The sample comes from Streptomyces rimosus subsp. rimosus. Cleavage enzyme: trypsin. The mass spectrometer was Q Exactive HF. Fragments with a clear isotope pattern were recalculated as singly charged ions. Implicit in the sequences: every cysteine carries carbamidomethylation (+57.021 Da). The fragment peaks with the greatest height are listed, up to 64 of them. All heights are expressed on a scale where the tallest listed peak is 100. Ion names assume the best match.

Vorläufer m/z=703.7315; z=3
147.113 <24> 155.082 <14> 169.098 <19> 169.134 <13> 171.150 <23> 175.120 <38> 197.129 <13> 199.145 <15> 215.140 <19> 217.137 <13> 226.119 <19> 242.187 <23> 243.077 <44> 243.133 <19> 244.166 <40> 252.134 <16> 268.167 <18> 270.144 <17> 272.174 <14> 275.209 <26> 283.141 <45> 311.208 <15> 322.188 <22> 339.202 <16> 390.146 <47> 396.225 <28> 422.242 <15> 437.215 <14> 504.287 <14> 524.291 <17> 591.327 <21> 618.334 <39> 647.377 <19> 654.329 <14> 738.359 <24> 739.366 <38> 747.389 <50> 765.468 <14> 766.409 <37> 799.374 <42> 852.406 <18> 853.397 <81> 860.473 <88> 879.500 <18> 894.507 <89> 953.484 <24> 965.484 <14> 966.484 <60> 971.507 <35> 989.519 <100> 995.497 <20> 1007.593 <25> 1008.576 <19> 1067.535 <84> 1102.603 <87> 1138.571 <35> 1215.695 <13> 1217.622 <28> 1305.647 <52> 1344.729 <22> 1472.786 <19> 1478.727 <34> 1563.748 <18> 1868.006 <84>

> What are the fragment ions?
- 147.113: y(1) +K
- 275.209: y(2) +K
- 747.389: y(6)
- 860.473: y(7) +L
- 989.519: y(8) +E
- 1102.603: y(9) +L
- 1215.695: y(10) +I
- 1344.729: y(11) +E
- 1472.786: y(12) +Q
- 1868.006: y(16)
- 242.187: b(2) +KL
- 765.468: b(7)
- 894.507: b(8) +E
- 1007.593: b(9) +I
- 971.507: y(8)-H2O
- 268.167: internal-LPG
- 283.141: internal-PGQ
- 396.225: internal-LPGQ

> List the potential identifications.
{"KLPGQIQEILELEDEVKK": 0.99}

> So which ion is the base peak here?
m/z 989.519 is assigned as y(8), that is, the last 8 residues (ELEDEVKK), charge 1+.